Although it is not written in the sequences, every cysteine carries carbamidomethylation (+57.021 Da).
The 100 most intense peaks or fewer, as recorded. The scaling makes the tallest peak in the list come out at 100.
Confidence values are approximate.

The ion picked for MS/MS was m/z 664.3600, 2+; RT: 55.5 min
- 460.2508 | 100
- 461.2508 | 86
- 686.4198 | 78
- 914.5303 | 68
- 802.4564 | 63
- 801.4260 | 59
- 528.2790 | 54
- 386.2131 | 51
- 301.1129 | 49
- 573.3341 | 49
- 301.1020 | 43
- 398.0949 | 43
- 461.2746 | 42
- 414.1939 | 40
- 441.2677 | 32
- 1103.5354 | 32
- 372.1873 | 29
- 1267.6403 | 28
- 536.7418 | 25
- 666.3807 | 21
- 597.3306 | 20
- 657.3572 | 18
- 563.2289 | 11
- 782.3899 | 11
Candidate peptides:
  ADNILDILGEVR (90%)
Modifications: none; Theoretical neutral mass: 1326.7143 Da; Error: -6.7 ppm; Share of listed intensity explained: 36%; Bonds covered: 5 of 11; Source protein: Flagellar assembly protein FliX (fliX, O32348); Organism: Caulobacter vibrioides; Neutral mass: 1326.705 Da
Identified fragments: b3 = 301.1129 | b4 = 414.1939 | y4 = 460.2508 | y5 = 573.3341 | y6 = 686.4198 | y8 = 914.5303

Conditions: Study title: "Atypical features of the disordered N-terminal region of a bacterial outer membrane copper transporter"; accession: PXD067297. The sample originates from Caulobacter vibrioides NA1000. The sample: strain: NA1000; medium: PYE. Protein digestion was performed with trypsin. The experiment used timsTOF Pro as its mass spectrometer.